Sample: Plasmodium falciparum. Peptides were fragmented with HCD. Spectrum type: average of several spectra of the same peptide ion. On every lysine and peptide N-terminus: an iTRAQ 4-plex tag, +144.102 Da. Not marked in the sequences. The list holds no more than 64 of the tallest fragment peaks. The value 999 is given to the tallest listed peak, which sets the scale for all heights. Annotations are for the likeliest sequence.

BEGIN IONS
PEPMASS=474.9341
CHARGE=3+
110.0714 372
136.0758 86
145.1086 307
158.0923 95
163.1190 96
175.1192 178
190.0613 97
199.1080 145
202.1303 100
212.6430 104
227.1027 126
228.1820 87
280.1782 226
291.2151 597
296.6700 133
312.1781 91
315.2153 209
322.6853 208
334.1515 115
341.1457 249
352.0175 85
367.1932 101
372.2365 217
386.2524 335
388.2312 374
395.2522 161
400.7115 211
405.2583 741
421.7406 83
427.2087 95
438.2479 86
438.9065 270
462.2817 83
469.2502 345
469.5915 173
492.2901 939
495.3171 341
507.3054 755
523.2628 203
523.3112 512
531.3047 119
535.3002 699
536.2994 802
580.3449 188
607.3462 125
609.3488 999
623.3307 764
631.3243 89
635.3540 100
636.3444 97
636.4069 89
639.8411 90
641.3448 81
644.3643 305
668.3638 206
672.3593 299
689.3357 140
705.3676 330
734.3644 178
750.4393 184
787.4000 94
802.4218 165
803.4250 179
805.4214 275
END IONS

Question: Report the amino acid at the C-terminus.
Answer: Lysine, written K.

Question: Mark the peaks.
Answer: 291.2151: y1 +K, 405.2583: y2 +N, 536.2994: y3 +M, 787.4000: y5 +NH, 202.1303: b1 +G, 315.2153: b2 +L, 386.2524: b3 +A, 523.3112: b4 +H, 750.4393: b6 +LN, 388.2312: y2-NH3, 495.3171: a4, 110.0714: imm H, 145.1086: cleaved tag

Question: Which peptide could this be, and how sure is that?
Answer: GLAHLNHMNK
Estimated confidence: 99%

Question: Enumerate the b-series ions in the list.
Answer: b1, b2, b3, b4 and b6.

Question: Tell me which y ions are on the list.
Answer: y1, y2, y3 and y5.

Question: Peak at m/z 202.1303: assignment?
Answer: m/z 202.1303 is b1: the first residue (G), charge 1+.